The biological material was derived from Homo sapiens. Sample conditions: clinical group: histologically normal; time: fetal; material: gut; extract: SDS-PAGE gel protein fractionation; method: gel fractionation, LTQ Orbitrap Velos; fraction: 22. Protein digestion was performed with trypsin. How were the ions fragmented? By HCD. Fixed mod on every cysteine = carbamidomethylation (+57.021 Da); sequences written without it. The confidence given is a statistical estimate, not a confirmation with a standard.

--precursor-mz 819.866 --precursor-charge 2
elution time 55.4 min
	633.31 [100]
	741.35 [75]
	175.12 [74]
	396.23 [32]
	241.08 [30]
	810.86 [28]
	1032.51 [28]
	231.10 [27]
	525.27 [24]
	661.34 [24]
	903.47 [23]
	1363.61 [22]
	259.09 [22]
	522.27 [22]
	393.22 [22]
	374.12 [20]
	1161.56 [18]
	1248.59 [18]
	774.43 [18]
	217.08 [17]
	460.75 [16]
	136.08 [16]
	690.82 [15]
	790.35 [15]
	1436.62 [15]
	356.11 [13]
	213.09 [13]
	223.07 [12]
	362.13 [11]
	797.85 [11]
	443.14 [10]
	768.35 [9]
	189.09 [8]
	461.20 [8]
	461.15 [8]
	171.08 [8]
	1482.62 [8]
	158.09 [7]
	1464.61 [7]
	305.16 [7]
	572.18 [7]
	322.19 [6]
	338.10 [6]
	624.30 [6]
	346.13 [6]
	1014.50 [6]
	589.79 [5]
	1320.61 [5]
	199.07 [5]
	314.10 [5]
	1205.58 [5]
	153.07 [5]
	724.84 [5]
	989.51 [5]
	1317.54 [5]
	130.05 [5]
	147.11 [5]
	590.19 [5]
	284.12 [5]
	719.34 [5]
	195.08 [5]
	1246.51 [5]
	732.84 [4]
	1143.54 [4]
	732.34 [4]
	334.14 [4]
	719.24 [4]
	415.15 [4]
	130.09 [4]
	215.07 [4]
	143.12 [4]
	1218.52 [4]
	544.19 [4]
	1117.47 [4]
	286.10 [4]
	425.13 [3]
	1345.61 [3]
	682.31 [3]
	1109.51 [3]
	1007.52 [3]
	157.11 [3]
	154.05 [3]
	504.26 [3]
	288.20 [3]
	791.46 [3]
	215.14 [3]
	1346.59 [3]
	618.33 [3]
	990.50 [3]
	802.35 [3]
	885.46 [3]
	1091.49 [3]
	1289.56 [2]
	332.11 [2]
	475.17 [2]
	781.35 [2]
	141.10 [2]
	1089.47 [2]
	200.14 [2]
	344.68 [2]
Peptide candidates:
- [Acetyl]-DTDSEEEIREAFR, probability 99%
Mods: acetylation on the N-terminus | Chemical formula: C67H103N19O29 | Calculated mass: 1637.7169 Da | Explained intensity: 77% | Observed mass: 1637.717 Da | Stretches of unproven order: I8-R9
Fragment matches: 130.05 [a1+], 157.11 [y1-H2O+], 158.09 [y1-NH3+], 175.12 [y1+], 189.09 [TD-CO internal], 199.07 [TD-H2O internal], 217.08 [TD internal], 231.10 [a2+], 241.08 [b2-H2O+], 259.09 [b2+], 305.16 [y2-NH3+], 314.10 [DSE-H2O internal], 322.19 [y2+], 332.11 [DSE internal], 346.13 [a3+], 356.11 [b3-H2O+], 374.12 [b3+], 393.22 [y3+], 396.23 [y6++], 443.14 [b4-H2O+], 460.75 [y7++], 461.15 [b4+], 475.17 [SEEE internal], 504.26 [y4-H2O+], 522.27 [y4+], 525.27 [y8++], 572.18 [b5-H2O+], 589.79 [y9++], 590.19 [b5+], 624.30 [y10-H2O++], 633.31 [y10++], 661.34 [y5-NH3+], 682.31 [y11-NH3++], 690.82 [y11++], 719.24 [b6+], 732.34 [y12-H2O++], 732.84 [y12-H2O++ isotope], 741.35 [y12++], 774.43 [y6-NH3+], 791.46 [y6+], 810.86 [parent-H2O++], 903.47 [y7-NH3+], 1032.51 [y8-NH3+], 1089.47 [a9+], 1117.47 [b9+], 1161.56 [y9-NH3+], 1218.52 [a10+], 1246.51 [b10+], 1248.59 [y10-NH3+], 1317.54 [b11+], 1363.61 [y11-NH3+], 1436.62 [a12+], 1464.61 [b12+]